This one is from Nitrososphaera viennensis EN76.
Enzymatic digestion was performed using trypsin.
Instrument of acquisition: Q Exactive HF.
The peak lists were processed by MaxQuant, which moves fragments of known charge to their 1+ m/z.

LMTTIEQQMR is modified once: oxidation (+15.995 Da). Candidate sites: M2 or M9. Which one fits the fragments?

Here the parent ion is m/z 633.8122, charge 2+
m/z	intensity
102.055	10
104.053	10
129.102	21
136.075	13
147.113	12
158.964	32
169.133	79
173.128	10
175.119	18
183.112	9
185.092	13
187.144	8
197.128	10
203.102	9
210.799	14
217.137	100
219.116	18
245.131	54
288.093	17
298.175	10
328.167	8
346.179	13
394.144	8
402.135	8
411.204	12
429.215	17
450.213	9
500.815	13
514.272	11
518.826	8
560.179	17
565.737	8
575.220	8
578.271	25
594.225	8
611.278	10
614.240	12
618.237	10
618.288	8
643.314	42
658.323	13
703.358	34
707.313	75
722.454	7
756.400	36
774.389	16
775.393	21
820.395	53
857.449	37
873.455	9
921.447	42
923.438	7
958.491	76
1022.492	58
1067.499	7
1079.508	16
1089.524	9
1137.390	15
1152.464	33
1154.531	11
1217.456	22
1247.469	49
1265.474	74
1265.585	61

The site turns out to be M9: LMTTIEQQM(ox)R. Evidence: b2 at 245.131, y5 at 707.313 and y8 at 1022.492. Fits M9. Does not fit M2.

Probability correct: 0.99
Explained peaks:
E immonium 102.055
M immonium 104.053
y1 175.119
a2 217.137
b2 245.131
b3-H2O 328.167
b3 346.179
b4-H2O 429.215
y3 450.213
y4-CH4SO 514.272
y4 578.271
y5-CH4SO 643.314
y5 707.313
y6-CH4SO 756.400
y6 820.395
y7-CH4SO 857.449
y7 921.447
y8-CH4SO 958.491
y8 1022.492